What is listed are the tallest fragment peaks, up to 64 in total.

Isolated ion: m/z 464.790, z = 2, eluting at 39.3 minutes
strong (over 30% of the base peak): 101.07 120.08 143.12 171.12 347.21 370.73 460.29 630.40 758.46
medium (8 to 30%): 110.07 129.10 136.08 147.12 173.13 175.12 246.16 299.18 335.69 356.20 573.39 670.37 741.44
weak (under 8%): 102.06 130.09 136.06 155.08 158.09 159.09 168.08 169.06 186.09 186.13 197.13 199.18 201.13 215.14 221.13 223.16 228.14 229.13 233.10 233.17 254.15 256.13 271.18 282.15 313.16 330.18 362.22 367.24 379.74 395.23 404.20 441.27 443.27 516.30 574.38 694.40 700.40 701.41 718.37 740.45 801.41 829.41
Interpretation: AVQGILTAR
P(correct): 99%
PTMs: none
Formula: C40H73N13O12
Intensity explained: 71%
Bonds covered: 7 of 8
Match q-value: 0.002
Stretches of unproven order: A1-V2
Assigned peaks: a2 = 143.12; y6 = 630.40; y7 = 758.46; y7-H2O^2 = 370.73; y4 = 460.29; y3 = 347.21; b2 = 171.12; Imm-Q = 101.07; y7-NH3 = 741.44; y1 = 175.12; b3 = 299.18; y2 = 246.16; b4 = 356.20; internal-QG = 186.09; internal-VQ = 228.14; y7-H2O = 740.45; y3-NH3 = 330.18; y1-NH3 = 158.09; b3-NH3 = 282.15; a3 = 271.18; y7^2 = 379.74; internal-LT = 215.14; y2-NH3 = 229.13; y4-NH3 = 443.27; internal-LT-H2O = 197.13

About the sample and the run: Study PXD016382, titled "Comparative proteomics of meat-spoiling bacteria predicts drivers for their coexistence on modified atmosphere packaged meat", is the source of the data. Conditions of this sample: material: bacterial cells; medium: meat simulation medium; time: exponential growth phase. Enzymatic digestion was performed using trypsin. Acquisition: HCD on Q Exactive HF-X.